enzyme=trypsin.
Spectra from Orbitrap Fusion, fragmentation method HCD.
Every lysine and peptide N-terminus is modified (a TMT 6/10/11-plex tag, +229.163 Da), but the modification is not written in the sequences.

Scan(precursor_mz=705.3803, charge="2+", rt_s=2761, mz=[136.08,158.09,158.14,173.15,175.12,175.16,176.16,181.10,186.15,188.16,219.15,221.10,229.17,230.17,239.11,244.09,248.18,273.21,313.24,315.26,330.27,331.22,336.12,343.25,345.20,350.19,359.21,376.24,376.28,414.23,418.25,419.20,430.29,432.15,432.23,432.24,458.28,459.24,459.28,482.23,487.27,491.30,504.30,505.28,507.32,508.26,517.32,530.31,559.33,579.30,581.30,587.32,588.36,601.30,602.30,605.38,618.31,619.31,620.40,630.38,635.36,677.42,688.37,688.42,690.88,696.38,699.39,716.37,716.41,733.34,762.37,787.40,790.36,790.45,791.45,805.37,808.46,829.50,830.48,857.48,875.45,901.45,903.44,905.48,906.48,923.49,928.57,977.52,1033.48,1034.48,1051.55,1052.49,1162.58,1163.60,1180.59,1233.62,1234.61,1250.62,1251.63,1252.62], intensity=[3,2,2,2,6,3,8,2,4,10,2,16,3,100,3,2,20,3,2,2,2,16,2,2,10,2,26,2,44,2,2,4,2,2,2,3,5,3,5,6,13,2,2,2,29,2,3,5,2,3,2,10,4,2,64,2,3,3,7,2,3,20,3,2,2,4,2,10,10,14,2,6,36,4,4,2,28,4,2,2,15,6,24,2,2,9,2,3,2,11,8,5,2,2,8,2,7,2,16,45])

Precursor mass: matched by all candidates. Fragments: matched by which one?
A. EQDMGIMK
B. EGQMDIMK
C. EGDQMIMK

A, i.e. EQDMGIMK. Matched b and y ion counts: 14 for A, 8 for B and 8 for C.

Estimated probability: 0.99
Explained peaks:
intact tag: 230.17
internal QD: 244.09
a(1): 331.22
b(1): 359.21
y(1): 376.28
internal QDMG: 432.15
a(2): 459.28
b(2): 487.27
y(2): 507.32
b(3): 602.30
y(3): 620.40
y(4): 677.42
precursor-H2O(2+): 696.38
b(4): 733.34
a(5): 762.37
b(5): 790.36
y(5): 808.46
a(6): 875.45
b(6): 903.44
y(6)-H2O: 905.48
y(6)-H2O isotope: 906.48
y(6): 923.49
b(7): 1034.48
y(7): 1051.55